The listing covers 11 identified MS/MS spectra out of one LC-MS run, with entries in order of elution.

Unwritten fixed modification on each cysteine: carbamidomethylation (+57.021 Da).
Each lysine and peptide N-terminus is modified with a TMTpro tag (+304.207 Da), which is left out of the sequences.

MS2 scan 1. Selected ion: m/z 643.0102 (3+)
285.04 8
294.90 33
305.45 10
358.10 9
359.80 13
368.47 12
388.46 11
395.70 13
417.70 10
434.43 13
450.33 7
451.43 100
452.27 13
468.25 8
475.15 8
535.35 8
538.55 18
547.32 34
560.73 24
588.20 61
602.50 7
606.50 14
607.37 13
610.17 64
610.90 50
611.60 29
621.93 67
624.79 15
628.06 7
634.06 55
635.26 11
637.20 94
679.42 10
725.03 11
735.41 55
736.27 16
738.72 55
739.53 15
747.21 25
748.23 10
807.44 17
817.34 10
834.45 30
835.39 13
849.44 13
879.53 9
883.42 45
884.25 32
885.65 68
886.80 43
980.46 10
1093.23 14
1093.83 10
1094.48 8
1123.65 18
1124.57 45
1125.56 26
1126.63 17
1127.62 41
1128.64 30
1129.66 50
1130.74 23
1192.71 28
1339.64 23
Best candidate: ESNTAGNDVFHK
Match probability: 99%
Modifications: only the fixed ones
Calculated mass: 1926.0092 Da
Precursor error: -0.2 ppm
Bond coverage: 6 of 11
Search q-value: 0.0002
Protein: Chloride intracellular channel protein 3 (CLIC3, O95833)
Position in protein: 100-111
Observed mass: 1926.009 Da
Identified fragments:
y2++	294.90
y4++	417.70
y1+	451.43
y1+ isotope	452.27
b8++	547.32
y7++	560.73
y2+	588.20
p-H2O+++	637.20
y3+	735.41
b11++	738.72
y11++	747.21
b5+	807.44
y4+	834.45
y4+ isotope	835.39
b9+	1192.71
b10+	1339.64

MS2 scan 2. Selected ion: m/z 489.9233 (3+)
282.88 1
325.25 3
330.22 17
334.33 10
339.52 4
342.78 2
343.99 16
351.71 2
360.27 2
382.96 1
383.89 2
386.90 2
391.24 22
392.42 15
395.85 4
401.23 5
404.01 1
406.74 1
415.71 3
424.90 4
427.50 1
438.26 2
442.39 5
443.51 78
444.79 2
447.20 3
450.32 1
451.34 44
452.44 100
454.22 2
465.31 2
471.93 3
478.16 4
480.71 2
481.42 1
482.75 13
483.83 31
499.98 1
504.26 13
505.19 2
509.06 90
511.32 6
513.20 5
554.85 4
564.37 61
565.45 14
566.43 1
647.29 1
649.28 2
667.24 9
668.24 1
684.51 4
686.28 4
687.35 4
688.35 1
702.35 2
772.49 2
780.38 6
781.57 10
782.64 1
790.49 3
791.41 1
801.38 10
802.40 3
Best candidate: FYSVYGSGQR
Match probability: 99%
Modifications: only the fixed ones
Calculated mass: 1466.7479 Da
Precursor error: +0.1 ppm
Bond coverage: 6 of 9
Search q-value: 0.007
Protein: Small ribosomal subunit protein mS23 (MRPS23, Q9Y3D9)
Position in protein: 74-83
Observed mass: 1466.748 Da
Identified fragments:
y6++	334.33
y3+	360.27
y4+	447.20
b1+	452.44
b5++	482.75
p-H2O+++	483.83
y5+	504.26
y5+ isotope	505.19
y9++	509.06
b6++	511.32
b7++	554.85
y6+	667.24
y6+ isotope	668.24
b3+	702.35
b4+	801.38
b4+ isotope	802.40

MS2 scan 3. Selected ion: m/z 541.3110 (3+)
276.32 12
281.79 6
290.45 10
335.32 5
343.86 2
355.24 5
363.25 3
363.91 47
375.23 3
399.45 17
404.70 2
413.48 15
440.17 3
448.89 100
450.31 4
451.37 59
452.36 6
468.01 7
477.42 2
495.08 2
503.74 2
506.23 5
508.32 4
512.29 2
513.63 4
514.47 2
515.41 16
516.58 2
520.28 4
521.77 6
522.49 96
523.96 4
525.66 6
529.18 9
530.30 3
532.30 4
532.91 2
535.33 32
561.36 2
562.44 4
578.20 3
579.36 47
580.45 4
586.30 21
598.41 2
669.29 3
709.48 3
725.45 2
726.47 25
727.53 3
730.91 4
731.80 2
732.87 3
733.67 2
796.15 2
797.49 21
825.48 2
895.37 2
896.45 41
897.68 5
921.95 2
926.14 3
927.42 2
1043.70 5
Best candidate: SNYQVFQK
Match probability: 99%
Modifications: only the fixed ones
Calculated mass: 1620.9121 Da
Precursor error: -0.6 ppm
Bond coverage: 6 of 7
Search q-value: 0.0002
Protein: Mediator of RNA polymerase II transcription subunit 27 (MED27, Q6P2C8)
Position in protein: 234-241
Observed mass: 1620.911 Da
Identified fragments:
y2++	290.45
y3++	363.91
b4++	399.45
y4++	413.48
b5++	448.89
y1+	451.37
y1+ isotope	452.36
y5++	477.42
b2+	506.23
b6++	522.49
p-H2O+++	535.33
y2-H2O+	561.36
y2+	579.36
y2+ isotope	580.45
b7++	586.30
b3+	669.29
y3-NH3+	709.48
y3+	726.47
y3+ isotope	727.53
b4+	797.49
y4+	825.48
b5+	896.45
b6+	1043.70

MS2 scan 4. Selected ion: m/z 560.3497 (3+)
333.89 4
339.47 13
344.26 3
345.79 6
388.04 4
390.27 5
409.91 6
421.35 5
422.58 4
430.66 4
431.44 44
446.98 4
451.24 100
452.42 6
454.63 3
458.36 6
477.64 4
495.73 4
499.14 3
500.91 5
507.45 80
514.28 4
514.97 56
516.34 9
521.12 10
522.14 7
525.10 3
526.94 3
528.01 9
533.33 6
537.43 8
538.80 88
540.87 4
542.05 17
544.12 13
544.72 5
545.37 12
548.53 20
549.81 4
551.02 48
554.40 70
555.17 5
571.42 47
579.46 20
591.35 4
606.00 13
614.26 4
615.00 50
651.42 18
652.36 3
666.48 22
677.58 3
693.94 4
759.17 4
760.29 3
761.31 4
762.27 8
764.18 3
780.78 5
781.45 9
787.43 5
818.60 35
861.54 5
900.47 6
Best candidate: SQAPVLLSQK
Match probability: 99%
Modifications: only the fixed ones
Calculated mass: 1678.0275 Da
Precursor error: -0.1 ppm
Bond coverage: 6 of 9
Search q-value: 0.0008
Protein: Probable ATP-dependent RNA helicase DDX60 (DDX60, Q8IY21)
Position in protein: 1619-1628
Observed mass: 1678.027 Da
Identified fragments:
y5++	446.98
y1+	451.24
y1+ isotope	452.42
b7++	507.45
b8-H2O++	542.05
b8++	551.02
p-H2O+++	554.40
y2+	579.46
b3+	591.35
b9-H2O++	606.00
b9++	615.00
y3+	666.48
b5+	787.43
b6+	900.47

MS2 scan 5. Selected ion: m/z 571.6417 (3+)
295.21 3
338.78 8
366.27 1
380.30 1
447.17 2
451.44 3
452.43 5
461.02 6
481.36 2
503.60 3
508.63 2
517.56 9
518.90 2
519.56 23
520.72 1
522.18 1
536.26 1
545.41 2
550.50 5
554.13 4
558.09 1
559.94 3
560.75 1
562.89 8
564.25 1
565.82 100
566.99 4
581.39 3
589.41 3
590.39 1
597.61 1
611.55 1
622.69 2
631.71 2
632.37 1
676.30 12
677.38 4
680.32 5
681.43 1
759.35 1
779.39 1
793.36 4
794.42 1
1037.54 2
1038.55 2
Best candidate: FHSPFIVENYR
Match probability: 99%
Modifications: only the fixed ones
Calculated mass: 1711.9007 Da
Precursor error: +1.5 ppm
Bond coverage: 5 of 10
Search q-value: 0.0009
Protein: DNA mismatch repair protein Msh3 (MSH3, P20585)
Position in protein: 780-790
Observed mass: 1711.903 Da
Identified fragments:
b2++	295.21
b3++	338.78
b5++	461.02
b6++	517.56
y8++	519.56
y9++	562.89
p-H2O+++	565.82
y4+	581.39
b2+	589.41
b2+ isotope	590.39
b3+	676.30
b3+ isotope	677.38
y5+	680.32
y5+ isotope	681.43
y6+	793.36
y6+ isotope	794.42
y8+	1037.54

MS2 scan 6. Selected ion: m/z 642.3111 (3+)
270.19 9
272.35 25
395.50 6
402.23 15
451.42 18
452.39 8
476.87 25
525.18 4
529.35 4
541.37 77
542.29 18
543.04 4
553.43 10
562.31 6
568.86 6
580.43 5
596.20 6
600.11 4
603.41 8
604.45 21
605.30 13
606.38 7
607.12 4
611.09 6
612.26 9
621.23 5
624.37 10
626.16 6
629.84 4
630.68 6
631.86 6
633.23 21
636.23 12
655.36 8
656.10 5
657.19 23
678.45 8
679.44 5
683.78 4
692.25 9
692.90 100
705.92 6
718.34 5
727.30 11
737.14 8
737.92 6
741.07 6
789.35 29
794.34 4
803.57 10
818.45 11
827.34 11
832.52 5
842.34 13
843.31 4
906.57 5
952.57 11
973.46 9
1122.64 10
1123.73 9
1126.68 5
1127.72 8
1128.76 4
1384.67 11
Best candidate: VQAWYMDDAPGDPR
Match probability: 99%
Modifications: only the fixed ones
Calculated mass: 1923.9110 Da
Precursor error: +0.3 ppm
Bond coverage: 8 of 13
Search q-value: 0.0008
Protein: Acireductone dioxygenase (ADI1, Q9BV57)
Position in protein: 2-15
Observed mass: 1923.911 Da
Identified fragments:
y2+	272.35
b5++	476.87
y5+	541.37
y5+ isotope	542.29
y10++	568.86
b3+	603.41
y6+	612.26
b8++	657.19
b9-H2O++	683.78
b9++	692.90
y7+	727.30
b4+	789.35
b12-H2O++	818.45
b12++	827.34
y8+	842.34
y8+ isotope	843.31
b5+	952.57
y9+	973.46
b9+	1384.67

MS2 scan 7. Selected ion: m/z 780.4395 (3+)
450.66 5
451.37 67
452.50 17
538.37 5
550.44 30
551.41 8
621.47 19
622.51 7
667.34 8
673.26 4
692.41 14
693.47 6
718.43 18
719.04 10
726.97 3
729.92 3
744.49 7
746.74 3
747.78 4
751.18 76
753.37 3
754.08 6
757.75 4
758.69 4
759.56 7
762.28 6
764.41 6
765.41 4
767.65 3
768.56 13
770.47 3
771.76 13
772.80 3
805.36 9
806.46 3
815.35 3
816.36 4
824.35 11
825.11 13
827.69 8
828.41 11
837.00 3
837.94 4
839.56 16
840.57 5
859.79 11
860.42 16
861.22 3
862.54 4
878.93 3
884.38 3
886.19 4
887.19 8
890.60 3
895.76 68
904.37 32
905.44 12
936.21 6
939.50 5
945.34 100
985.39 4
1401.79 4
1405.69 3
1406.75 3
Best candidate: NCIIVPNGDNVFAAVK
Match probability: 99%
Modifications: only the fixed ones
Calculated mass: 2338.2964 Da
Precursor error: +0.1 ppm
Bond coverage: 7 of 15
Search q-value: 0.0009
Observed mass: 2338.297 Da
Identified fragments:
y1+	451.37
y1+ isotope	452.50
y2+	550.44
y2+ isotope	551.41
y3+	621.47
y3+ isotope	622.51
b3+ or y4+	692.41
y11++	718.43
b11++	751.18
b4+	805.36
b4+ isotope	806.46
b12++ or y13++	824.35
y5+	839.56
y5+ isotope	840.57
b13++	860.42
b14++	895.76
b5+	904.37
b5+ isotope	905.44
b15++	945.34
b10+	1401.79

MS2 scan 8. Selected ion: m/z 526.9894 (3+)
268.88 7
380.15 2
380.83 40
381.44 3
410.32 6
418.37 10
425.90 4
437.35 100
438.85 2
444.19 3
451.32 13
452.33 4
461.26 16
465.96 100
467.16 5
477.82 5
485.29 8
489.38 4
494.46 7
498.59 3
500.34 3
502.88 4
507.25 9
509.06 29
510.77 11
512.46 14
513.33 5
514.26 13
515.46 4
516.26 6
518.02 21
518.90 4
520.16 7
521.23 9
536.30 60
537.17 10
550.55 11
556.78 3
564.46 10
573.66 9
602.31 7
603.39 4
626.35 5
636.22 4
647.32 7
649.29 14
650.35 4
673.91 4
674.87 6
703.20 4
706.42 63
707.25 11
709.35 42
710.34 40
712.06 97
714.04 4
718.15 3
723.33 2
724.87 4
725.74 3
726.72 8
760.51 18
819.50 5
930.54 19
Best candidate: ITQLLGLPTYR
Match probability: 99%
Modifications: only the fixed ones
Calculated mass: 1577.9466 Da
Precursor error: -0.1 ppm
Bond coverage: 5 of 10
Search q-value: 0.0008
Protein: Tubulin-specific chaperone D (TBCD, Q9BTW9)
Position in protein: 969-979
Observed mass: 1577.946 Da
Identified fragments:
b4++	380.83
y7++	410.32
b1+	418.37
b5++	437.35
b6++	465.96
p-H2O+++	521.23
y4+	536.30
y4+ isotope	537.17
y5+	649.29
y5+ isotope	650.35
y6+	706.42
y6+ isotope	707.25
b4+	760.51
y7+	819.50
b6+	930.54

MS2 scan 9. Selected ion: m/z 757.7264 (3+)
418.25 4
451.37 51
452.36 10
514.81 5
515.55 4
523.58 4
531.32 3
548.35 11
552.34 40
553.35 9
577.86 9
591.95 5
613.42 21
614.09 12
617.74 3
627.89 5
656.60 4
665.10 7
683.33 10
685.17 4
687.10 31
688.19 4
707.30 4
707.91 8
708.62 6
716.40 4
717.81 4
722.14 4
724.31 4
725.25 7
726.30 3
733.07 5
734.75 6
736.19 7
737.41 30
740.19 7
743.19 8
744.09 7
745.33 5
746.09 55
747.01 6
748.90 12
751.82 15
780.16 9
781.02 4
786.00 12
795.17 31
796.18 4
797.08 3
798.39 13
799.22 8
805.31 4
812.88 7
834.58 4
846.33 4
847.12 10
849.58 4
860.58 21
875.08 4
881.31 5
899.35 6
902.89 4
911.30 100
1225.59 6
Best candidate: LLNCSDFAFTDMTK
Match probability: 99%
Modifications: only the fixed ones
Calculated mass: 2270.1572 Da
Precursor error: +0.1 ppm
Bond coverage: 9 of 13
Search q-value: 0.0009
Protein: Vacuolar protein sorting-associated protein 33B (VPS33B, Q9H267)
Position in protein: 543-556
Observed mass: 2270.157 Da
Identified fragments:
b1+	418.25
y1+	451.37
y1+ isotope	452.36
b2+	531.32
y2+	552.34
y2+ isotope	553.35
b7++	577.86
b8++	613.42
y3+	683.33
b9++	687.10
b10++	737.41
p-H2O+++	751.82
b11-H2O++	786.00
b11++	795.17
y4+	798.39
y4+ isotope	799.22
b12++	860.58
y5+	899.35
b13++	911.30
b8+	1225.59

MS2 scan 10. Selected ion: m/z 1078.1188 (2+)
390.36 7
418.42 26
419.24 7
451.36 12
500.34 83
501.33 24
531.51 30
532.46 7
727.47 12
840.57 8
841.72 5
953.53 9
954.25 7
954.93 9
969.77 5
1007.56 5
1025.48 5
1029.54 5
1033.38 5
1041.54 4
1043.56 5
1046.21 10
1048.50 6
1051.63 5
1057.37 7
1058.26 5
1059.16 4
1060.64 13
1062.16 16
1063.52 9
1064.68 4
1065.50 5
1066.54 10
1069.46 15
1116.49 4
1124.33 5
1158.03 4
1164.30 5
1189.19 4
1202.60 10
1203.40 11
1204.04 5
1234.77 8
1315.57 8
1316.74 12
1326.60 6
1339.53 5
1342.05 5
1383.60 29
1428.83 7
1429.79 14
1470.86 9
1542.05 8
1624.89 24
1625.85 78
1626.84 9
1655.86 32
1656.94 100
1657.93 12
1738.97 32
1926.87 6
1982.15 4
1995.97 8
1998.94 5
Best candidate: LLPVLLSTAQEADPEVR
Match probability: 90%
Modifications: only the fixed ones
Calculated mass: 2154.2221 Da
Precursor error: +0.5 ppm
Bond coverage: 6 of 16
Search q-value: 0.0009
Protein: Importin-4 (IPO4, Q8TEX9)
Position in protein: 900-916
Observed mass: 2154.223 Da
Identified fragments:
a1+	390.36
b1+	418.42
b1+ isotope	419.24
y4+	500.34
y4+ isotope	501.33
b2+	531.51
b2+ isotope	532.46
b4+	727.47
b5+	840.57
b5+ isotope	841.72
b6+	953.53
p-H2O++	1069.46
y11+	1202.60
y12+	1315.57
y13+	1428.83
y15+	1624.89
b13+	1655.86

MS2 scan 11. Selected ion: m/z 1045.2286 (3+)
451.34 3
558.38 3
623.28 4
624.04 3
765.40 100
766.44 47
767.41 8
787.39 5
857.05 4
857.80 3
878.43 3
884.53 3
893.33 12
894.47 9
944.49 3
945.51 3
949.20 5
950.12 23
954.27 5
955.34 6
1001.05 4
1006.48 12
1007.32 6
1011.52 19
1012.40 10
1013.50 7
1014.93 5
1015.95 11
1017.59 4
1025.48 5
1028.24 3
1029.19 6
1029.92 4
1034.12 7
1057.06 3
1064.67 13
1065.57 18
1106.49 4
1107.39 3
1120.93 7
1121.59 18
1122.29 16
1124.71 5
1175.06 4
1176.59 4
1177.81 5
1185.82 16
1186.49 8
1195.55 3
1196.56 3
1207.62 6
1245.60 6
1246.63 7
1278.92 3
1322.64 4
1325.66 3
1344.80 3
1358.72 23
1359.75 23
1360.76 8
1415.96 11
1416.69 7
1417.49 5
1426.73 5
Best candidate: GPVDLSATEALGPLSNAMVLQPPAPMPR
Match probability: 90%
Modifications: only the fixed ones
Calculated mass: 3132.6636 Da
Precursor error: +0.1 ppm
Bond coverage: 9 of 27
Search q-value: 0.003
Protein: Arf-GAP with SH3 domain, ANK repeat and PH domain-containing protein 2 (ASAP2, O43150)
Position in protein: 910-937
Observed mass: 3132.664 Da
Identified fragments:
b3+	558.38
y7+	765.40
y7+ isotope	766.44
b15++	857.05
y8+	893.33
b7+	944.49
y9+	1006.48
y9+ isotope	1007.32
b19++	1064.67
b20++	1121.59
y22-H2O++	1122.29
b10+	1245.60
b11+	1358.72
b11+ isotope	1359.75
b12+	1415.96

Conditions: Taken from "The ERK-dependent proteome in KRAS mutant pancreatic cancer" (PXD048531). The specimen is from Homo sapiens. Urea lysis, reduction/alkylation, LysC/trypsin digestion, TMTpro 16-plex labelling, high-pH RP fractionation (24 proteome fractions; Fe-NTA then TiO2 phosphoenrichment), nanoLC C18 120 min on Orbitrap Fusion Lumos, SPS-MS3 for proteome, HCD MS2 for phosphoproteome. The proteins were cleaved with trypsin. The mass spectrometer used was Orbitrap Fusion Lumos, with CID as the fragmentation method. Expect fragment mass errors of up to 0.5 m/z.